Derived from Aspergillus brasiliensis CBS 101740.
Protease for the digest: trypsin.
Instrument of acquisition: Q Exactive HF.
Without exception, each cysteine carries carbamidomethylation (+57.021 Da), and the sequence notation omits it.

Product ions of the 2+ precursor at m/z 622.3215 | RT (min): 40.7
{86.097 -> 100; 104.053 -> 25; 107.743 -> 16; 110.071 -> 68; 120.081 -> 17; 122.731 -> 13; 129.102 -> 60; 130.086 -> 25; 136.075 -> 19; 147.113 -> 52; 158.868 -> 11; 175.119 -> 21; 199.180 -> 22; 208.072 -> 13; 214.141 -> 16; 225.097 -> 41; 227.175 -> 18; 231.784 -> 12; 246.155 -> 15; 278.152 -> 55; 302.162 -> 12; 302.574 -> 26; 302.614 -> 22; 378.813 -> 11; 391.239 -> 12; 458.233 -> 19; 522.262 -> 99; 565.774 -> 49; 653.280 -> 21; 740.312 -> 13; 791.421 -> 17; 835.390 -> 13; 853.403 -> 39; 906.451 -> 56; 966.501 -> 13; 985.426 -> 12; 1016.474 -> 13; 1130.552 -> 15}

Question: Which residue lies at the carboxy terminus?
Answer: Lysine, K.

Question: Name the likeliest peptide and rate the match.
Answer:
1. ISHDELSALMK: 0.99

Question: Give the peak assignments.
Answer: [(86.097, "imm L/I"), (104.053, "imm M"), (110.071, "imm H"), (129.102, "y1-H2O"), (130.086, "y1-NH3"), (147.113, "y1"), (225.097, "int. SH"), (278.152, "y2"), (391.239, "y3"), (522.262, "y9^2"), (565.774, "y10^2"), (791.421, "y7"), (835.390, "b8-H2O"), (853.403, "b8"), (906.451, "y8"), (966.501, "b9"), (1130.552, "y10")]